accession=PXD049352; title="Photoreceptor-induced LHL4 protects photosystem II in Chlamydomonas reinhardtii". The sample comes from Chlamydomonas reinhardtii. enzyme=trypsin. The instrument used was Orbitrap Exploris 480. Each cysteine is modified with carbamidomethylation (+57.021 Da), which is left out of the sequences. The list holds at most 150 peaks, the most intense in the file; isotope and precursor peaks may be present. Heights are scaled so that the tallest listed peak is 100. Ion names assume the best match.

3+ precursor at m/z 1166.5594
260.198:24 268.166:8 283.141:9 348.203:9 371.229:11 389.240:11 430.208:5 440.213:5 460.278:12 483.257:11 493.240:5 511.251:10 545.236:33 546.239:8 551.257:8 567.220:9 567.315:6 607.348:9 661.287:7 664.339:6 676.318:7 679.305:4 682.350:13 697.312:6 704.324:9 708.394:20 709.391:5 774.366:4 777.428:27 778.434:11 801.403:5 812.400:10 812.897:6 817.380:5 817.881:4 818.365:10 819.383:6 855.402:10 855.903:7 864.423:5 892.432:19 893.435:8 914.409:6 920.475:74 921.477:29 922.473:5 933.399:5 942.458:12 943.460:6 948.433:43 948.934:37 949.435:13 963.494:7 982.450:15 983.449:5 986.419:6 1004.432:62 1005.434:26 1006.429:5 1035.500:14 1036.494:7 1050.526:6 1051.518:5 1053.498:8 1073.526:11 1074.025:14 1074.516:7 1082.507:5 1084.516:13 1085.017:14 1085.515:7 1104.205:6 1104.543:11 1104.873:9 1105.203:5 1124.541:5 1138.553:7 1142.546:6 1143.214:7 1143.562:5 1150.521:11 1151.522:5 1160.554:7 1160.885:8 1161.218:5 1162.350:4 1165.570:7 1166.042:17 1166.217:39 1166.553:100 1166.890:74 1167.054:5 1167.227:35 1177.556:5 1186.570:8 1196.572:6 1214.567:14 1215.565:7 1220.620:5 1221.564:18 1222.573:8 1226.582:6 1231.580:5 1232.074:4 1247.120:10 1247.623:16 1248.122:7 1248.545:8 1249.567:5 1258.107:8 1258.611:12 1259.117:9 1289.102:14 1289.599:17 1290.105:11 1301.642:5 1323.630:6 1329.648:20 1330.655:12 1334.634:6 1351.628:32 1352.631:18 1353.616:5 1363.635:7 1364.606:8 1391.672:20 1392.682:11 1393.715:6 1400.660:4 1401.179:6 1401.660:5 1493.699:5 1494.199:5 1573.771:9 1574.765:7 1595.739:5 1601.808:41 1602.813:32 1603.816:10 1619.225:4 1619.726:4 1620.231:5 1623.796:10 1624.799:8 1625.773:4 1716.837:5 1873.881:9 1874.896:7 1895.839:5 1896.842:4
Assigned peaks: y2+ at 260.198; y3+ at 389.240; y4+ at 460.278; y5+ at 607.348; y6+ at 708.394; y8+ at 920.475; y9+ at 1035.500; y10+ at 1150.521; y11+ at 1221.564; y13+ at 1391.672; y15+ at 1601.808; y15++ at 801.403; y16+ at 1716.837; y21++ at 1073.526; y24++ at 1247.120; y27++ at 1401.660; b23++ at 1082.507; y3-H2O+ at 371.229; b6-NH3+ at 493.240; b8-NH3+ at 679.305; precursor-H2O+++ at 1160.554; precursor+++ at 1166.553; int. GPL at 268.166; int. PGGA at 283.141; int. PLH at 348.203; int. PGGAF at 430.208; int. PGGAFD at 545.236; int. PLGEGL at 567.315; int. PDTFAE at 661.287; int. PGGAFD isotope at 546.239; y6+ isotope at 709.391; y8+ isotope at 921.477; y8+ 2nd isotope at 922.473; y21++ isotope at 1074.025; y10+ isotope at 1151.522; precursor-H2O+++ isotope at 1160.885; precursor-H2O+++ 2nd isotope at 1161.218; precursor+++ isotope at 1166.890; precursor+++ 2nd isotope at 1167.227; y11+ isotope at 1222.573; y24++ isotope at 1247.623; y24++ 2nd isotope at 1248.122; y13+ isotope at 1392.682; y15+ isotope at 1602.813; y15+ 2nd isotope at 1603.816
Peptide candidates:
- ANGGPLGEGLDPLHPGGAFDPLGLADDPDTFAELK with an aluminium ion in place of three protons (+23.958 Da) (unlocalised)	0.40
Precursor neutral mass: 3496.656 Da